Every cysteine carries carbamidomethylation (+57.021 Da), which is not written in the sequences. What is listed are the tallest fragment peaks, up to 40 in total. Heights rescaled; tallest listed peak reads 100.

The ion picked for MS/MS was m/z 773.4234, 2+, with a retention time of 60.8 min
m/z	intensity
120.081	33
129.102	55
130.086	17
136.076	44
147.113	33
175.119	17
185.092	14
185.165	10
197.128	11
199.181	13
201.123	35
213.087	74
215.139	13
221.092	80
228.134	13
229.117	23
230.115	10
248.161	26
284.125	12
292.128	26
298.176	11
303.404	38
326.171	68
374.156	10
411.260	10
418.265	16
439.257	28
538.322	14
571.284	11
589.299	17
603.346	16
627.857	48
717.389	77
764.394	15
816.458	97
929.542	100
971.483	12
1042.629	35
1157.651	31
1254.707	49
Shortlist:
1. YGAPDILVNNAGITK - 0.90
Mods: none; Formula: C69H112N18O22; Theoretical neutral mass: 1544.8199 Da; Precursor mass error: +8.0 ppm; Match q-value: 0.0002; Order not shown by the fragments: Y1-G2, N10-A11, G12-I13
Annotated peaks:
129.10 → y1-H2O
130.09 → y1-NH3
136.08 → Imm-Y
147.11 → y1
185.09 → internal PD-CO
197.13 → internal IT-H2O
201.12 → internal DI-CO
213.09 → internal PD
215.14 → internal IT
221.09 → b2
229.12 → internal DI
248.16 → y2
284.13 → internal APD
292.13 → b3
326.17 → internal PDI
418.27 → y4
439.26 → internal PDIL
538.32 → internal PDILV
603.35 → y6
627.86 → y12^2+
717.39 → y7
816.46 → y8
929.54 → y9
1042.63 → y10
1157.65 → y11
1254.71 → y12

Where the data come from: Enzyme used for proteolysis: trypsin. The technique used to fragment the peptides was HCD.